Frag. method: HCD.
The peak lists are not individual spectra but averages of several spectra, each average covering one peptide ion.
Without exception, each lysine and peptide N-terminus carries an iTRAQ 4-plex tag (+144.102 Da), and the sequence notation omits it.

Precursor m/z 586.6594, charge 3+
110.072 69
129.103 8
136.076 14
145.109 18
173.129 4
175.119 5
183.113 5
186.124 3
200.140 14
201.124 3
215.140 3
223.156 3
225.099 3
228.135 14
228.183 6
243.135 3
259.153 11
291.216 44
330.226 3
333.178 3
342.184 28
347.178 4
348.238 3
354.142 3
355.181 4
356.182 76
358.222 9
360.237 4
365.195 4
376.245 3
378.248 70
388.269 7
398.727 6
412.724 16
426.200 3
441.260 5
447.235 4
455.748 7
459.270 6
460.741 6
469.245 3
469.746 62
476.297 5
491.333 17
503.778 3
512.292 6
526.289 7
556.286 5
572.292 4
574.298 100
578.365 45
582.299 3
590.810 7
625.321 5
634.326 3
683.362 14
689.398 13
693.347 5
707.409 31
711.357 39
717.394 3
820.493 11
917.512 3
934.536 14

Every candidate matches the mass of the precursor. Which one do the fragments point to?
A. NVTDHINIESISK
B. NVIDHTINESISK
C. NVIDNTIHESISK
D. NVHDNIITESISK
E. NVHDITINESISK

A fits best. Per candidate, the matched b and y ions number 18 for A, 12 for B, 10 for C, 10 for D and 12 for E.

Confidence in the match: very high, 99%
Ions assigned: {"b4": 574.298, "b5 2+": 356.182, "y2": 378.248, "immonium H": 110.072, "b7 2+": 469.746, "y4": 578.365, "y1": 291.216, "b5": 711.357, "y5": 707.409, "cleaved tag": 145.109, "y3": 491.333, "b6 2+": 412.724, "int IN": 228.135, "y7": 934.536, "int IN-CO": 200.140, "a5": 683.362, "y5-H2O": 689.398, "y6": 820.493, "b1": 259.153, "b2": 358.222, "b8 2+": 526.289, "b9 2+": 590.810, "b3": 459.270, "b7-H2O 2+": 460.741, "b4-H2O": 556.286, "b3-H2O": 441.260, "b5-H2O": 693.347, "int VT-H2O": 183.113, "b10-H2O 2+": 625.321, "int VT-CO": 173.129, "y2-H2O": 360.237, "int HIN": 365.195, "b5-H2O 2+": 347.178, "int VT": 201.124, "int TDH": 354.142, "int IE": 243.135, "y7-NH3": 917.512, "a2": 330.226, "b9-NH3 2+": 582.299, "int IE-CO": 215.140, "b10 2+": 634.326}